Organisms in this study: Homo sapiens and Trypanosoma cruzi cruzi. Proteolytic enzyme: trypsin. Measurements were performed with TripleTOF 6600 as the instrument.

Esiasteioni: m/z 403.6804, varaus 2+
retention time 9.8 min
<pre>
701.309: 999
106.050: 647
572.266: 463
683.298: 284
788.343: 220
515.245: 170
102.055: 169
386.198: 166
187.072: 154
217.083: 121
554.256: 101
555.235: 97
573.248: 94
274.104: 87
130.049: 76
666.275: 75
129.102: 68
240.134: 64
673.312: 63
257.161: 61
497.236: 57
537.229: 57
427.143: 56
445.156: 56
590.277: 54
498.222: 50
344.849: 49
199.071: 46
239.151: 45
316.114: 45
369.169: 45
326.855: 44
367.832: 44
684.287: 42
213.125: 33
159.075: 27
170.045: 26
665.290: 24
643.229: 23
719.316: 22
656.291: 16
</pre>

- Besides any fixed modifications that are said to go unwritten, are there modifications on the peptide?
  None to report.

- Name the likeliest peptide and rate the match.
  KQEEGES [95%]

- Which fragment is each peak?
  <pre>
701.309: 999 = b6
106.050: 647 = y1
572.266: 463 = b5
683.298: 284 = b6-H2O
788.343: 220 = unknown
515.245: 170 = b4
102.055: 169 = immonium E
386.198: 166 = b3
187.072: 154 = internal EG
217.083: 121 = y2-H2O
554.256: 101 = b5-H2O
555.235: 97 = b5-NH3
573.248: 94 = unknown
274.104: 87 = y3-H2O
130.049: 76 = unknown
666.275: 75 = unknown
129.102: 68 = unknown
240.134: 64 = b2-NH3
673.312: 63 = a6
257.161: 61 = b2
497.236: 57 = b4-H2O
537.229: 57 = unknown
427.143: 56 = unknown
445.156: 56 = internal EEGE
590.277: 54 = unknown
498.222: 50 = b4-NH3
344.849: 49 = unknown
199.071: 46 = unknown
239.151: 45 = b2-H2O
316.114: 45 = internal EEG
369.169: 45 = unknown
326.855: 44 = unknown
367.832: 44 = unknown
684.287: 42 = b6-NH3
213.125: 33 = unknown
159.075: 27 = internal EG-CO
170.045: 26 = unknown
665.290: 24 = unknown
643.229: 23 = unknown
719.316: 22 = unknown
656.291: 16 = unknown
</pre>

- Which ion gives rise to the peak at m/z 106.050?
  Ion: y1. m/z: 106.050. Corresponds to the last residue (S), charge 1+.

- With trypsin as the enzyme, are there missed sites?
  Yes; the enzyme missed 1, after K1.

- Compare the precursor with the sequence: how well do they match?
  theoretical_mz=403.6800; error=+1.1 ppm.

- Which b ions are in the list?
  b2, b3, b4, b5 and b6.